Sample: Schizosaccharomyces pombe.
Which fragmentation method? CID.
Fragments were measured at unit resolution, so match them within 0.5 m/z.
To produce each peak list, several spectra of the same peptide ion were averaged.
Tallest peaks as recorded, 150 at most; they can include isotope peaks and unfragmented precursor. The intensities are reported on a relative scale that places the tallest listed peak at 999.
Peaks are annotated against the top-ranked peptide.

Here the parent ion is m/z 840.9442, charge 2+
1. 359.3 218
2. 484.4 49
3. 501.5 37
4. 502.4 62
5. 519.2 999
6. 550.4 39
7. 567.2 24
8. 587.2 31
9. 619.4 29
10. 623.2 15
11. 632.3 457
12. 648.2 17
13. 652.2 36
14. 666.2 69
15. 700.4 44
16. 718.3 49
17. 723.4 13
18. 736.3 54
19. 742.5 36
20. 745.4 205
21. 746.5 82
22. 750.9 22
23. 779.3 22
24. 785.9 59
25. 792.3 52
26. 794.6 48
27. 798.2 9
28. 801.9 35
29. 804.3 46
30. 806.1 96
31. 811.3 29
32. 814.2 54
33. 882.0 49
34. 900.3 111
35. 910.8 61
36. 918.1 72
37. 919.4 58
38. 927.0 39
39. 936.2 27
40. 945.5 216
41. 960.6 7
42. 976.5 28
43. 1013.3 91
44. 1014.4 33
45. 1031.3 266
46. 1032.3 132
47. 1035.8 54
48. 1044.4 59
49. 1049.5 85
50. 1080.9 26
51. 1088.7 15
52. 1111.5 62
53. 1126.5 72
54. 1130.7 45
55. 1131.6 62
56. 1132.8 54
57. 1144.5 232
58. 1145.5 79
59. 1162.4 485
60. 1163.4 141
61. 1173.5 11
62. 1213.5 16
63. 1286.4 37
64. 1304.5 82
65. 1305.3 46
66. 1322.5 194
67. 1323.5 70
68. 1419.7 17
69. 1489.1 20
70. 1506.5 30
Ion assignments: 359.3: y3, 519.2: y4, 632.3: y5, 745.4: y6, 945.5: y8, 1131.6: y10, 550.4: b5, 736.3: b7, 1049.5: b10, 1322.5: b12, 1419.7: b13, 619.4: b6-H2O, 718.3: b7-H2O, 1144.5: b11-H2O, 746.5: y6 isotope, 1145.5: b11-H2O isotope, 1323.5: b12 isotope
Possible identities: {"IAMSFSVLSLIC(+57.02)PSR": "confident"}
Molecular formula: C74H125N19O21S2 | Intensity explained: 50% | Protein match: Pentafunctional AROM polypeptide (aro1, Q9P7R0) | Position in protein: 803-817 | Organism: Schizosaccharomyces pombe